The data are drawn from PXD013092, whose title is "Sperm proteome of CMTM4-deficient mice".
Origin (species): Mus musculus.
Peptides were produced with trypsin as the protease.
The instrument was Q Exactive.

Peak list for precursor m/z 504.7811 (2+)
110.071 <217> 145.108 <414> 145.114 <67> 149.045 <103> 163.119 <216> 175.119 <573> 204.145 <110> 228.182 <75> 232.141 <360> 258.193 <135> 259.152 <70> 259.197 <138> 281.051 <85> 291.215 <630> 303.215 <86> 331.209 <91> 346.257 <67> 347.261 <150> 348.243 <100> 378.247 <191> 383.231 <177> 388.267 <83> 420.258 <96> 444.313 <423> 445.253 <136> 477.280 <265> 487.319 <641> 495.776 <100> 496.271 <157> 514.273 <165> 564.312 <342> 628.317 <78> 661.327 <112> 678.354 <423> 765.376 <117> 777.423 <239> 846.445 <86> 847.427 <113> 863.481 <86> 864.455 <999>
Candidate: [iTRAQ4plex]-VSGQDSK[iTRAQ4plex]
Probability: 0.55
Alternative assignments: [iTRAQ4plex]-SVGQDSK[iTRAQ4plex] 0.20; [iTRAQ4plex]-ASAASGEK[iTRAQ4plex] 0.10
Measured neutral mass: 1007.548 Da
Assigned peaks (best match): 145.108 = cleaved tag, 291.215 = y1, 303.215 = a2, 331.209 = b2, 378.247 = y2, 495.776 = precursor-H2O 2+, 496.271 = precursor-NH3 2+, 661.327 = y5-NH3, 678.354 = y5